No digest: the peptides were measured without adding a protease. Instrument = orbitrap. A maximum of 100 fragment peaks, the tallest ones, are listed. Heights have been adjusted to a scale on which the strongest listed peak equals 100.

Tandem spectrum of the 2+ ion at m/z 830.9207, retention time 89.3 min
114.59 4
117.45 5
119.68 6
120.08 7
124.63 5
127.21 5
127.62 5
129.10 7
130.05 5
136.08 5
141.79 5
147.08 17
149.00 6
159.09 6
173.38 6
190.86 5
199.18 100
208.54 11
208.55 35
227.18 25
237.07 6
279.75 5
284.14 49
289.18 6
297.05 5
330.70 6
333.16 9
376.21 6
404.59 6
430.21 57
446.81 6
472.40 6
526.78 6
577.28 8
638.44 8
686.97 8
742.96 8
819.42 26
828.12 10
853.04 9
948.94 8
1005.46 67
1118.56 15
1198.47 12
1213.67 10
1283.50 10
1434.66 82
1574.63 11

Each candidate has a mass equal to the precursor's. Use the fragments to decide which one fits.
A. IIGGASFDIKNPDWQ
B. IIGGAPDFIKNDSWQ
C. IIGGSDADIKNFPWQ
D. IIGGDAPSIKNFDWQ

C
How many b and y ions match? 5 for A, 4 for B, 8 for C and 5 for D.

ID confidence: 0.99
Matched peaks: 120.08 (imm(F)), 130.05 (y1-NH3), 147.08 (y1), 159.09 (imm(W)), 199.18 (a2), 227.18 (b2), 284.14 (internal PW), 333.16 (y2), 430.21 (y3), 577.28 (y4), 819.42 (y6), 1118.56 (y9), 1434.66 (y13)